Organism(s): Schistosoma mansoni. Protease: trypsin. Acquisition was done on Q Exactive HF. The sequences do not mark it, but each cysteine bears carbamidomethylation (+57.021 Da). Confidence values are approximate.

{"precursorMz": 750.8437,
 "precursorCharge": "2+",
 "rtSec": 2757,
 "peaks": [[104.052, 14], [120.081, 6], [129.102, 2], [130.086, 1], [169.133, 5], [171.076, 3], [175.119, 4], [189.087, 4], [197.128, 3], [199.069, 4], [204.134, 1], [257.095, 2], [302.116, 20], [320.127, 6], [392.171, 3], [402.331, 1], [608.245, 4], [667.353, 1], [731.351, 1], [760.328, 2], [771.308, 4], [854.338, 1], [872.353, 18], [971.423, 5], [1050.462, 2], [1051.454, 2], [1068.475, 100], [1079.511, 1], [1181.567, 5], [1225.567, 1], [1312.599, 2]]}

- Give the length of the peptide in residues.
  The peptide is 13 residues long.

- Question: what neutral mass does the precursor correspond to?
  Neutral mass: 1499.673 Da; formula: (m/z − 1.00728) × 2.

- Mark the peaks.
  y9 1068.475; b3-18 302.116; y7 872.353; immonium M 104.052; b3 320.127; y10 1181.567; y8 971.423; int. PV-28 169.133; y6 771.308; y1 175.119; y5 608.245; b2 189.087; int. PV 197.128; b2-18 171.076; y3 392.171; y9-17 1051.454; y11 1312.599; y9-18 1050.462; y7-18 854.338

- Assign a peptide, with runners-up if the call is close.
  {"STMLPVTYSEGCR": "99%"}

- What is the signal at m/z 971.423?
  What appears at m/z 971.423 is y8, namely the last 8 residues (VTYSEGCR), charge 1+.

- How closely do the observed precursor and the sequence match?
  Error -1.3 ppm vs. calculated m/z 750.8447.

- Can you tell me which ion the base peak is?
  m/z 1068.475 represents y9, namely the last 9 residues (PVTYSEGCR), charge 1+.